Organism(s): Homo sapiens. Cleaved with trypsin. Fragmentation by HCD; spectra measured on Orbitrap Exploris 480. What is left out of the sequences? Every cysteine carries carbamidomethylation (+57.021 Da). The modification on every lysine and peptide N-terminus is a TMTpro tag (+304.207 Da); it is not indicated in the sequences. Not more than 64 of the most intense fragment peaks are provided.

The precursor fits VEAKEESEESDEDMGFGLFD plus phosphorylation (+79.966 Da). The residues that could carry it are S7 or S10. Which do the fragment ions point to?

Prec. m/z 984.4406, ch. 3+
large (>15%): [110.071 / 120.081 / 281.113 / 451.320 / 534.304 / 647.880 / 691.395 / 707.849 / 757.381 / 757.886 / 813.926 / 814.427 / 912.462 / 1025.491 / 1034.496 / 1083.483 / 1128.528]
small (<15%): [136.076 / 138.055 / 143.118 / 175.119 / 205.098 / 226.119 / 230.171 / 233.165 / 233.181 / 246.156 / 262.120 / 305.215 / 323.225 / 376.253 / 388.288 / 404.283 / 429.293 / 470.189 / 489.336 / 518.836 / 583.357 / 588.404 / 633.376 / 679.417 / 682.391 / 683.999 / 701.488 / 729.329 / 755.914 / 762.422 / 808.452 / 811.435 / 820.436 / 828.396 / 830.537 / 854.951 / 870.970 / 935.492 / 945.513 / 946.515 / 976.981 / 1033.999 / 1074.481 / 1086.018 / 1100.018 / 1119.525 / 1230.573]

Answer: S10 (VEAKEESEES(ph)DEDMGFGLFD). Take b7 2+ at 691.395, b8 2+ at 755.914 and b9 2+ at 820.436: this evidence fits S10 and not S7.

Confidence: 0.95
Other contenders: VEAKEES(ph)EESDEDMGFGLFD - 0.05
Peak labels for the leading candidate: 281.113: y2; 404.283: b1; 518.836: b4 2+; 583.357: b5 2+; 647.880: b6 2+; 691.395: b7 2+; 755.914: b8 2+; 820.436: b9 2+; 1083.483: b13 2+; 682.391: b7-H2O 2+; 811.435: b9-H2O 2+; 854.951: b10-H3PO4 2+; 912.462: b11-H3PO4 2+; 976.981: b12-H3PO4 2+; 1034.496: b13-H3PO4 2+; 1074.481: b13-H2O 2+; 1100.018: b14-H3PO4 2+; 1128.528: b15-H3PO4 2+; 1230.573: b17-H3PO4 2+; 205.098: GF internal; 262.120: GFG internal; 120.081: immonium F; 305.215: intact tag